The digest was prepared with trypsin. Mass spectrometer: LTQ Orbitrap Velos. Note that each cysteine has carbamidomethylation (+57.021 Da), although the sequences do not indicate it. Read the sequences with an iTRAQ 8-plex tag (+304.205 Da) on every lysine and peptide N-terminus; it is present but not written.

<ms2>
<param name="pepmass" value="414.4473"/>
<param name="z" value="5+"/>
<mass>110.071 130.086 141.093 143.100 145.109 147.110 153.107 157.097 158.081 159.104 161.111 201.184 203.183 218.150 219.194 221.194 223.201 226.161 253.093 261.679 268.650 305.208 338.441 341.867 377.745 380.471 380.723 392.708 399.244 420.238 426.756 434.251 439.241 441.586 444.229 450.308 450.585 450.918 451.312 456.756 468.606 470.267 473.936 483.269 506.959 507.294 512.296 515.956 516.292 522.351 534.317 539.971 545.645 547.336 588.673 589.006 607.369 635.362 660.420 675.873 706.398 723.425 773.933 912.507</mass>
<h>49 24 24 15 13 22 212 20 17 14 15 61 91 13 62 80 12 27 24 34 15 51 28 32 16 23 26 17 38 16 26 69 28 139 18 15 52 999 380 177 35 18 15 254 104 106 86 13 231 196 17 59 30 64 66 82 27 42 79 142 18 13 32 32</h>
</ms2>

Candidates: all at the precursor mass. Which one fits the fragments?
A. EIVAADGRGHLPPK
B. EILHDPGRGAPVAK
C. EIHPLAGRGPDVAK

Choice B, EILHDPGRGAPVAK. b and y ions matched to peaks: 5 for A, 17 for B and 10 for C.

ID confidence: 99%
Peak identities:
  450.92 b10^3+
  451.31 y1
  483.27 b11^3+
  516.29 b12^3+
  522.35 y2
  456.76 b5^2+
  675.87 b10^2+
  660.42 b3
  434.25 b1
  547.34 b2
  539.97 b13^3+
  110.07 immonium H
  399.24 b4^2+
  261.68 y2^2+
  912.51 b5
  773.93 b12^2+
  439.24 internal PGRGA
  226.16 y1^2+
  253.09 internal HD
  470.27 y11^3+